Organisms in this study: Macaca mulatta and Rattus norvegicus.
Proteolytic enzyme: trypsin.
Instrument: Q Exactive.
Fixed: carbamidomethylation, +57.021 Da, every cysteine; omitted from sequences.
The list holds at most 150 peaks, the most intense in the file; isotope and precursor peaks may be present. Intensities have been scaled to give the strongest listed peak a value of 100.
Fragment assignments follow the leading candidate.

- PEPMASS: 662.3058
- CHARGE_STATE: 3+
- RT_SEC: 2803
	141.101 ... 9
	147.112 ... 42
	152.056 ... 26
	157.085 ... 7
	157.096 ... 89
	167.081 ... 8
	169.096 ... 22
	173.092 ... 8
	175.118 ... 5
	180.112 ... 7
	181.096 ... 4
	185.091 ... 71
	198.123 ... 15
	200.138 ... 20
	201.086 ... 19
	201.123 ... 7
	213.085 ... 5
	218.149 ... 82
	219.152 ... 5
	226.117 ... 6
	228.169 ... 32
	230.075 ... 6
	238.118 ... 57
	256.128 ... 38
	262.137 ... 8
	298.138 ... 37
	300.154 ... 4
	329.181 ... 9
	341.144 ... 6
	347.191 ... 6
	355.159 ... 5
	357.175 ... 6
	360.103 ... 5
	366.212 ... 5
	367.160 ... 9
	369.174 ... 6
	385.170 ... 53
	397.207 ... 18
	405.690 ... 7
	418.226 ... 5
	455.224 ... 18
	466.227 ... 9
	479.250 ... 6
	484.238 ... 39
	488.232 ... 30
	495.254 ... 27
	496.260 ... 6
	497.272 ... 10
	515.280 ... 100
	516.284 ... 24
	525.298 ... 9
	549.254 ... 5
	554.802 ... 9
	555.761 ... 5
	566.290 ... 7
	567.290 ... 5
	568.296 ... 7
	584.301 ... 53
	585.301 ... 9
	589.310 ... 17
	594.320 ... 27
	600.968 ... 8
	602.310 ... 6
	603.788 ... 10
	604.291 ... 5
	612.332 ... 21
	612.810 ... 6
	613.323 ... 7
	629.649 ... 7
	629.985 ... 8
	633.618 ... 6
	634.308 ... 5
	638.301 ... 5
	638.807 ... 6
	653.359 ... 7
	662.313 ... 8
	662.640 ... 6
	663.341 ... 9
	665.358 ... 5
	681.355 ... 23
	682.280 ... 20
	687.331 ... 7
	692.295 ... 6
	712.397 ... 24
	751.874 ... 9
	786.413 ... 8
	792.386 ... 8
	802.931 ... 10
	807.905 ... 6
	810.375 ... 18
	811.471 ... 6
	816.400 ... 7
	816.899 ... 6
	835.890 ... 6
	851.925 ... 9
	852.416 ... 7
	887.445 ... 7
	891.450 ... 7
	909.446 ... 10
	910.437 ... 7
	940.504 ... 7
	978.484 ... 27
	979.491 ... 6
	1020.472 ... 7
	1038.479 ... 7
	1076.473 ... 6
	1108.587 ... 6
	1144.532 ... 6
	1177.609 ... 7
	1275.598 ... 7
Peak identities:
ion	m/z
y1 +K	147.112
y2 +A	218.149
y3 +E	347.191
y4 +A	418.226
y5 +P	515.280
y6 +S[Phospho]	682.280
y7 +K	810.375
y7 2+	405.690
y8 +V	909.446
y8 2+	455.224
y9 +E	1038.479
y11 2+ +PA	603.788
b2 +SP	185.091
b3 +A	256.128
b4 +E	385.170
b5 +V	484.238
b6 +K	612.332
y2-H2O	200.138
y2-NH3	201.123
y3-H2O	329.181
y5-H2O	497.272
y6-H3PO4	584.301
y7-H3PO4	712.397
y8-H3PO4	811.471
y9-H3PO4	940.504
y9-H2O	1020.472
y11-H3PO4	1108.587
y11-H3PO4 2+	554.802
y12-H3PO4	1275.598
y12-H3PO4 2+	638.301
y14-H3PO4 2+	751.874
y15-H3PO4 2+	816.400
y16-H3PO4 2+	851.925
b2-H2O	167.081
b3-H2O	238.118
b4-H2O	367.160
b5-H2O	466.227
b6-H2O	594.320
b7-H3PO4	681.355
b10-H3PO4	978.484
a2	157.096
a4	357.175
prec-H3PO4 3+	629.649
PA-CO internal	141.101
PA internal	169.096
AE-CO internal	173.092
AE internal	201.086
VK internal	228.169
PAE internal	298.138
AEV internal	300.154
PAEA internal	369.174
PAEV internal	397.207
PAEVK internal	525.298
PAEVKS[Phospho] internal	692.295
y2 13C	219.152
y5 13C	516.284
y6-H3PO4 13C	585.301
y11 2+ 13C	604.291
prec-H3PO4 3+ 13C	629.985
y12-H3PO4 2+ 13C	638.807
y15-H3PO4 2+ 13C	816.899
b10-H3PO4 13C	979.491
Proposed peptides:
1. SPAEVKS[Phospho]PAEVKS[Phospho]PAEAK, probability 0.99
Theoretical neutral mass: 1983.8956 Da
Share of listed intensity explained: 76%
Bonds covered: 15 of 17
Protein: Neurofilament heavy polypeptide (Nefh, P16884)
Organism: Rattus norvegicus
Neutral mass: 1983.896 Da